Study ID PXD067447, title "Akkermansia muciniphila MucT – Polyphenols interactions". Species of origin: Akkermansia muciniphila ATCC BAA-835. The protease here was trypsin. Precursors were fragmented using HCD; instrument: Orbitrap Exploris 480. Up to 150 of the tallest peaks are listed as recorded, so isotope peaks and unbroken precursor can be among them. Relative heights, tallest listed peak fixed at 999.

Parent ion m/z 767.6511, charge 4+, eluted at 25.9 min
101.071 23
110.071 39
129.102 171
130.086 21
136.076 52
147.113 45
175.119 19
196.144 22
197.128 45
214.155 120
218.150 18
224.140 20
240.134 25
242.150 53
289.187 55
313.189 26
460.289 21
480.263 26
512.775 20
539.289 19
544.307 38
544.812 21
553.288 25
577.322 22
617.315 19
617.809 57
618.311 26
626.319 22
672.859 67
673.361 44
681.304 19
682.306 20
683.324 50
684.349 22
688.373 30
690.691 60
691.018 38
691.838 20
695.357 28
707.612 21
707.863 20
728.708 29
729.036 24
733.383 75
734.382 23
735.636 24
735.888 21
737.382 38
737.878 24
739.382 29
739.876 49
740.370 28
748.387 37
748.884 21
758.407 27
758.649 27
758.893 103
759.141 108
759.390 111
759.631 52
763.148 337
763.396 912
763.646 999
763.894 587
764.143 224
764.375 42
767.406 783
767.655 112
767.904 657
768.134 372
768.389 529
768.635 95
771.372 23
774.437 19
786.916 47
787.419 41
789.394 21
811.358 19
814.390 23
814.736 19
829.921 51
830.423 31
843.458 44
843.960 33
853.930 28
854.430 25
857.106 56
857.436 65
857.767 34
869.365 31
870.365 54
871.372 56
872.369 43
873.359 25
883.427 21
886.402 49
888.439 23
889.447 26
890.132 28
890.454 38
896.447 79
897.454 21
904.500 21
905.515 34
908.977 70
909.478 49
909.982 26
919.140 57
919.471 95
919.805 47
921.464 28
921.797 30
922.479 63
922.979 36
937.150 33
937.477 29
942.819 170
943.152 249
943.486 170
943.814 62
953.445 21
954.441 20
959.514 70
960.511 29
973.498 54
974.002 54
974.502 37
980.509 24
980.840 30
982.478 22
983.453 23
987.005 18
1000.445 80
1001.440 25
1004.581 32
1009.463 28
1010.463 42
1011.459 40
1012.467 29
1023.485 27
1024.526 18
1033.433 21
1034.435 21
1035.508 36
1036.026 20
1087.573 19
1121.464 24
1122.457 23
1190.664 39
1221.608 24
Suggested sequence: QLASVKEQTHEMLVEAGEKGQEKIDAAK (confidence 0.99)
Chemical formula: C130H219N37O46S | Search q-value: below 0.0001 | Neutral mass: 3066.575 Da | Stretches of unproven order: K6-Q8, T9-H10, A16-E18, G20-Q21, E22-D25
Ions assigned: a1 101.07 | Imm-H 110.07 | y1-H2O 129.10 | y1-NH3 130.09 | y1 147.11 | a2 214.16 | y2 218.15 | b2-H2O 224.14 | b2 242.15 | y3 289.19 | b3 313.19 | y9^2+ 480.26 | y10^2+ 544.31 | y10^2+ M+1 544.81 | b10-NH3^2+ 553.29 | b11-H2O^2+ 617.32 | b11-NH3^2+ 617.81 | b11-NH3^2+ M+1 618.31 | b11^2+ 626.32 | y13^2+ 672.86 | y13^2+ M+1 673.36 | b12-NH3^2+ 683.32 | b12^2+ 691.84 | y20^3+ 728.71 | y20^3+ M+1 729.04 | y27^4+ 735.64 | y27^4+ M+1 735.89 | y14^2+ 737.38 | y14^2+ M+1 737.88 | b13-H2O^2+ 739.38 | b13-NH3^2+ 739.88 | b13^2+ 748.39 | b13^2+ M+1 748.88 | precursor-H2O^4+ 763.15 | precursor-NH3^4+ 763.40 | precursor-NH3^4+ M+1 763.65 | precursor-NH3^4+ M+2 763.89 | precursor-NH3^4+ M+3 764.14 | precursor^4+ 767.66 | y7 774.44 | y15^2+ 786.92 | y15^2+ M+1 787.42 | b14-NH3^2+ 789.39 | y16^2+ 843.46 | y16^2+ M+1 843.96 | b15-NH3^2+ 853.93 | b15-NH3^2+ M+1 854.43 | y23^3+ 857.11 | y23^3+ M+1 857.44 | y23^3+ M+2 857.77 | b16-NH3^2+ 889.45 | y24^3+ 890.13 | y17^2+ 908.98 | y17^2+ M+1 909.48 | y17^2+ M+2 909.98 | y25^3+ 919.14 | y25^3+ M+1 919.47 | y25^3+ M+2 919.81 | y26^3+ 942.82 | y26^3+ M+1 943.15 | y26^3+ M+2 943.49 | y26^3+ M+3 943.81 | y9 959.51 | y9 M+1 960.51 | y18^2+ 973.50 | y18^2+ M+1 974.00 | y18^2+ M+2 974.50 | y27^3+ 980.51 | y27^3+ M+1 980.84 | b18-NH3^2+ 982.48
Another precursor seems to contribute: GNQRVTDDNPEGKYQTLEKYGTDLTAR [z=4] - y1 175.12 | y4 460.29 | y7 733.38 | b7 771.37 | b8 886.40 | y8 896.45 | b9 1000.45